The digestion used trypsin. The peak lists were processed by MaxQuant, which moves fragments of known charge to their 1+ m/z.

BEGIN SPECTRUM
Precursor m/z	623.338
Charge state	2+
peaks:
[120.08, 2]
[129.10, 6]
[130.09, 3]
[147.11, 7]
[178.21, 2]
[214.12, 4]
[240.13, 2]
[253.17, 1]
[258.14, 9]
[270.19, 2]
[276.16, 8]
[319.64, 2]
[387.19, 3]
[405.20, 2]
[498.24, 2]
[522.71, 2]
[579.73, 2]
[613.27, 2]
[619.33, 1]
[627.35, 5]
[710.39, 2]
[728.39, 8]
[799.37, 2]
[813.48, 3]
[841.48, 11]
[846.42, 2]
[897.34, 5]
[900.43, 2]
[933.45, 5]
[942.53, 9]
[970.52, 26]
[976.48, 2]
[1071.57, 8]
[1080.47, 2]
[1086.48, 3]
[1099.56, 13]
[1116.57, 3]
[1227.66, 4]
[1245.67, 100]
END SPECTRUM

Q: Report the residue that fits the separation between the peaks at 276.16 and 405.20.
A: A gap of 129.04 fits glutamate (E), residue mass 129.04.

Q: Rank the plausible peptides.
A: LRDIETLEEK
Probability correct: 99%

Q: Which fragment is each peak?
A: y1-H2O at 129.10 | y1-NH3 at 130.09 | y1 at 147.11 | b2-NH3 at 253.17 | y2-H2O at 258.14 | b2 at 270.19 | y2 at 276.16 | y3-H2O at 387.19 | y3 at 405.20 | y5 at 619.33 | b5 at 627.35 | b6-H2O at 710.39 | b6 at 728.39 | a7 at 813.48 | b7 at 841.48 | a8 at 942.53 | b8 at 970.52 | y8 at 976.48 | a9 at 1071.57 | b9 at 1099.56 | p at 1245.67